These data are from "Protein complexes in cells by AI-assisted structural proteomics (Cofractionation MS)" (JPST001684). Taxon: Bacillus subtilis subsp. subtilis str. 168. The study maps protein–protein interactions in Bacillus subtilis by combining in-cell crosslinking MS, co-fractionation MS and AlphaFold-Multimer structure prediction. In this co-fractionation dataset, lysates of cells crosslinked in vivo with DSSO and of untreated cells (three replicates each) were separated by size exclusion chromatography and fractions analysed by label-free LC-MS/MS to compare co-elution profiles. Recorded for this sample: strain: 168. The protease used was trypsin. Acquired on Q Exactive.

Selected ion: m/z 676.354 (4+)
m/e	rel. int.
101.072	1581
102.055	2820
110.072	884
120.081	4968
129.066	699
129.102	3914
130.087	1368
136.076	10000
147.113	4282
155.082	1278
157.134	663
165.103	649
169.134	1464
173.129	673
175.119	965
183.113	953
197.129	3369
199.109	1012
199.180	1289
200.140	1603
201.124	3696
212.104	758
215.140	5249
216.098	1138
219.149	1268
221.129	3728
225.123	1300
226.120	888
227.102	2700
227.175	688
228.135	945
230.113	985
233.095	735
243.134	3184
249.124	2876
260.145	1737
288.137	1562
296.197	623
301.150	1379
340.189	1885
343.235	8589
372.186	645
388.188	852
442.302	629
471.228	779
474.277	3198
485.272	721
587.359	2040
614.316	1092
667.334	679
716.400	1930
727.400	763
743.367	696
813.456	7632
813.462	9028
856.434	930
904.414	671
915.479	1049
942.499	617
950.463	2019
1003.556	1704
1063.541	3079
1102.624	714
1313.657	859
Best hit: ELYSQTQAILNKEEIEPEIMPVK (prob. 0.90)
Modified residues: none | Chemical formula: C120H196N28O40S | Calculated mass: 2701.3884 Da | Share of listed intensity explained: 61% | Bond coverage: 9 of 22 | Observed mass: 2701.387 Da | Stretches of unproven order: E1-L2, Y3-K12, E13-I15, P21-V22
Fragment ions:
136.08	imm. Y
343.24	y3
813.46	y7
215.14	a2
147.11	y1
129.10	y1-H2O
197.13	int PV
474.28	y4
243.13	b2
102.06	a1
227.10	int EP
587.36	y5
716.40	y6
340.19	int IEP
200.14	int LN-CO
101.07	imm. Q
169.13	int PV-CO
301.15	int TQA
130.09	y1-NH3
225.12	b2-H2O
199.18	int IL-CO
216.10	int SQ
199.11	int EP-CO
230.11	int QT
228.14	int LN
1313.66	y11
388.19	b3-H2O
471.23	int PEIM
212.10	int QT-H2O
485.27	int LNKE
227.18	int IL
904.41	b8-NH3
372.19	int NKE
942.50	y8